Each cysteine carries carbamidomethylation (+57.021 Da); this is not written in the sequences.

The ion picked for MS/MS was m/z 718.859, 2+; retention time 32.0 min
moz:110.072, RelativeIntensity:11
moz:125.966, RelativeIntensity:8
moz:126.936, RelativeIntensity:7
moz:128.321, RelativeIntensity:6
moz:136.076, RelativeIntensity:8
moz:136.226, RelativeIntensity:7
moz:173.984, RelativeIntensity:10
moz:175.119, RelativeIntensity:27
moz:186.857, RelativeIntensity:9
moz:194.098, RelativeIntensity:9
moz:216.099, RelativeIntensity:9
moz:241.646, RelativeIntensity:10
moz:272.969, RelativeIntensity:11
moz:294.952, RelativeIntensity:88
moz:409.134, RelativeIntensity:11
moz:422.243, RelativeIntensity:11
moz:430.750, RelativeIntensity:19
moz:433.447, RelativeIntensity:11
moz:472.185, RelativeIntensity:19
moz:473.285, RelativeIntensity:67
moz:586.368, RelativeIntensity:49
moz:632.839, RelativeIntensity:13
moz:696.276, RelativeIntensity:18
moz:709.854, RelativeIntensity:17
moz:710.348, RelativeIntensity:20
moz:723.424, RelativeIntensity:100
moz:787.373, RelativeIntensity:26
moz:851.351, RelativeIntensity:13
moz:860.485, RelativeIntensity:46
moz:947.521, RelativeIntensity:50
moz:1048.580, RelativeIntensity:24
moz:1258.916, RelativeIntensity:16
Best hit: [Acetyl]-MNTTSHHIGQLR (firm, 99%)
Theoretical neutral mass: 1435.6990 Da; Intensity explained: 65%; Bond coverage: 7 of 11; Residues the ladder does not order: M1-T3, G9-L11
Peak identities:
- y6, 723.424
- y4, 473.285
- y8, 947.521
- y5, 586.368
- y7, 860.485
- y1, 175.119
- y9, 1048.580
- precursor-NH3^2+, 710.348
- y7^2+, 430.750
- b4-H2O, 472.185
- b6-H2O, 696.276
- precursor-H2O^2+, 709.854
- b7, 851.351
- Imm-H, 110.072
- int. NT, 216.099

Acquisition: Source organism: Homo sapiens. Fragmentation was done with HCD.